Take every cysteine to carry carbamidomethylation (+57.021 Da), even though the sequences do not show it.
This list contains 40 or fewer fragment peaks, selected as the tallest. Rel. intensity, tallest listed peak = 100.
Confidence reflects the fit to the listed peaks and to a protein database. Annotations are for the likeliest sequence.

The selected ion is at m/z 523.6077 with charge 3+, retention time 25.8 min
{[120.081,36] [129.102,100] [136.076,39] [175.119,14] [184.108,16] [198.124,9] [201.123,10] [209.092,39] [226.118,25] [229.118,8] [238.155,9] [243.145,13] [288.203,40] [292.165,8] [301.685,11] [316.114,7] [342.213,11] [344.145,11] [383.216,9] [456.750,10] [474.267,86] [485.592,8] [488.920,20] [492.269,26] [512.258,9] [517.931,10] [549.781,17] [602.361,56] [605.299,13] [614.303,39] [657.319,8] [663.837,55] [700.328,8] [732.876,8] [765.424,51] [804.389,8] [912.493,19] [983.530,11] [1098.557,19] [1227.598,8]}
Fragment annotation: 175.119 [y1 +R]; 288.203 [y2 +L]; 474.267 [y4 +GE]; 602.361 [y5 +K]; 301.685 [y5²⁺]; 765.424 [y6 +Y]; 383.216 [y6²⁺]; 912.493 [y7 +F]; 456.750 [y7²⁺]; 983.530 [y8 +A]; 492.269 [y8²⁺]; 1098.557 [y9 +D]; 549.781 [y9²⁺]; 1227.598 [y10 +E]; 614.303 [y10²⁺]; 663.837 [y11²⁺ +V]; 485.592 [y12³⁺ +K]; 243.145 [b2 +NK]; 342.213 [b3 +V]; 657.319 [b6 +EDA]; 804.389 [b7 +F]; 605.299 [y10-H2O²⁺]; 226.118 [b2-NH3]; 517.931 [precursor-NH3³⁺]; 201.123 [internal VE-CO]; 229.118 [internal VE]; 292.165 [internal YK]; 316.114 [internal EDA]; 344.145 [internal VED]; 120.081 [immonium F]; 136.076 [immonium Y]
Peptide: NKVEDAFYKGELR
Reliability: 99%
Modified residues: none
Elemental formula: C70H109N19O22
Theoretical neutral mass: 1567.7995 Da
Mass error: +1.2 ppm
Matched intensity: 76%
Backbone bonds with an ion: 11 of 12
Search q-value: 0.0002
Taxon: Homo sapiens
Residues whose order the peaks leave open: G10-E11

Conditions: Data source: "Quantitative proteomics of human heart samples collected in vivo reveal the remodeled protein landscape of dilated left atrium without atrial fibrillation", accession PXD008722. Organism of origin: Homo sapiens. Experimental condition: material: right atrium biopsy; clinical group: mitral valve regurgitation; fraction: 7. Digestion protease: trypsin. Fragmentation: HCD; instrument: Q Exactive.